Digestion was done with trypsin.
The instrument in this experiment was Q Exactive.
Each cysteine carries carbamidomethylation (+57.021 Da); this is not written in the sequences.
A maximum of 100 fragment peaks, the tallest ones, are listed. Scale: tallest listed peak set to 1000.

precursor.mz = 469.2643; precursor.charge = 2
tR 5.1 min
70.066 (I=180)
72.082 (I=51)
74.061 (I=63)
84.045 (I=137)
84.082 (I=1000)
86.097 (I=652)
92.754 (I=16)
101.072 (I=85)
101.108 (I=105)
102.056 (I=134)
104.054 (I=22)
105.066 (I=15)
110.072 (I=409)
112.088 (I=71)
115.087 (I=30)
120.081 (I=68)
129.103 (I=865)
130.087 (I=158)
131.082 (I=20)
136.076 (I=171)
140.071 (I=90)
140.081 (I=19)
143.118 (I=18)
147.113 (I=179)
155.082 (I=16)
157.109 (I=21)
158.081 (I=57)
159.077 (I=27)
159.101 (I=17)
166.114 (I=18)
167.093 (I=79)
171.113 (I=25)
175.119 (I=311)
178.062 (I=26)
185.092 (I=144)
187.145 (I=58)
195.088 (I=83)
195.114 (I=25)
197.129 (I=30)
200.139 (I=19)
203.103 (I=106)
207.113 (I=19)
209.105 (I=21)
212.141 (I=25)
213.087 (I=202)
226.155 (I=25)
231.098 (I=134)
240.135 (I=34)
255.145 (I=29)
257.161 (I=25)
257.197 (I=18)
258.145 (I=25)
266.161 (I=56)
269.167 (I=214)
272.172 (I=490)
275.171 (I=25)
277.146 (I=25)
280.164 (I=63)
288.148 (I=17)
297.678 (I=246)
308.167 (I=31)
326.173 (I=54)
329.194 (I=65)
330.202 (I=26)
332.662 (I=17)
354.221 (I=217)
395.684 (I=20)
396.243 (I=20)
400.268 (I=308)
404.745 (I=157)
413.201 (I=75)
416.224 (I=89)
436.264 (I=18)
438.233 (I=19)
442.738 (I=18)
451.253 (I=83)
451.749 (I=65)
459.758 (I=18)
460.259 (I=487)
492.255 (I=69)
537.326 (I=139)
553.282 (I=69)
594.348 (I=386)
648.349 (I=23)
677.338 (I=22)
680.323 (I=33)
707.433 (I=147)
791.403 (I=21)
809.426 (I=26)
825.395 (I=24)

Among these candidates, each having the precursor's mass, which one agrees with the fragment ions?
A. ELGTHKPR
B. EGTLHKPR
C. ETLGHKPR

Final answer: C, ETLGHKPR. b and y ions with a match: 6 for A, 6 for B and 11 for C.

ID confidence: 0.99
Marked peaks: imm(K-NH3) 84.082, imm(L/I) 86.097, y2 272.172, precursor-H2O 2+ 460.259, imm(H) 110.072, y5 594.348, y1 175.119, y3 400.268, y5 2+ 297.678, y6 2+ 354.221, y4 2+ 269.167, b2-H2O 213.087, imm(P) 70.066, y7 2+ 404.745, y6 707.433, y4 537.326, imm(E-H2O) 84.045, b2 231.098, a1 102.056, a2 203.103, imm(K) 101.108, int GH 195.088, int GH-CO 167.093, imm(R-NH3) 112.088, imm(T) 74.061, int HK 266.161, b3-H2O 326.173, y2-NH3 255.145, int KP 226.155, int LG 171.113, b6-H2O 648.349, y1-H2O 157.109, int LG-CO 143.118